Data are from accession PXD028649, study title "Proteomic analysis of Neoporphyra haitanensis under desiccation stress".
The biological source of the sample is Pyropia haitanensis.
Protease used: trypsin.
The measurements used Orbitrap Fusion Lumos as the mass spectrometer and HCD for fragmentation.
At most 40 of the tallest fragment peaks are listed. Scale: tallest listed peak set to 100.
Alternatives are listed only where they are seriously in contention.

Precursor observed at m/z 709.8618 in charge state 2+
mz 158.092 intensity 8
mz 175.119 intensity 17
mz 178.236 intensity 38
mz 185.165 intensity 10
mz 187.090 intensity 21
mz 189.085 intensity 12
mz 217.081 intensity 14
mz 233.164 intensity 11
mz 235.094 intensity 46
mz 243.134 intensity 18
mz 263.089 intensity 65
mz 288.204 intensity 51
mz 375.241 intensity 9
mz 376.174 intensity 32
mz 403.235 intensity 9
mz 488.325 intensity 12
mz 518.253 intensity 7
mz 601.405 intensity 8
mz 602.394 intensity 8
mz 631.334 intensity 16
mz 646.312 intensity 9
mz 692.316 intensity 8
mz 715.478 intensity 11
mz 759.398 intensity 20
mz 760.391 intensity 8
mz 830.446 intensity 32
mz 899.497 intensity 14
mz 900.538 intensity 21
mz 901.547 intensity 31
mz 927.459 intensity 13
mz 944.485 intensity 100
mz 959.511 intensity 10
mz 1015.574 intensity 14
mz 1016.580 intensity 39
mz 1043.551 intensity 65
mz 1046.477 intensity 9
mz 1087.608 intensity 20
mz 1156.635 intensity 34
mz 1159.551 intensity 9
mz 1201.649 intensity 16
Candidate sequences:
#1 MMLVNAQLDDIR: very strong
PTMs: none; Elemental formula: C59H103N17O19S2; Intensity explained: 58%; Bond coverage: 10 of 11; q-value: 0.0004; Protein: Uncharacterized protein (I4F81_008470, A0ACC3C7U9); Observed mass: 1417.709 Da
What each peak is: y1 +R at 175.119; y2 +I at 288.204; y3 +D at 403.235; y4 +D at 518.253; y5 +L at 631.334; y6 +Q at 759.398; y7 +A at 830.446; y8 +N at 944.485; y9 +V at 1043.551; y10 +L at 1156.635; b2 +MM at 263.089; b3 +L at 376.174; y1-NH3 at 158.092; y8-NH3 at 927.459; a2 at 235.094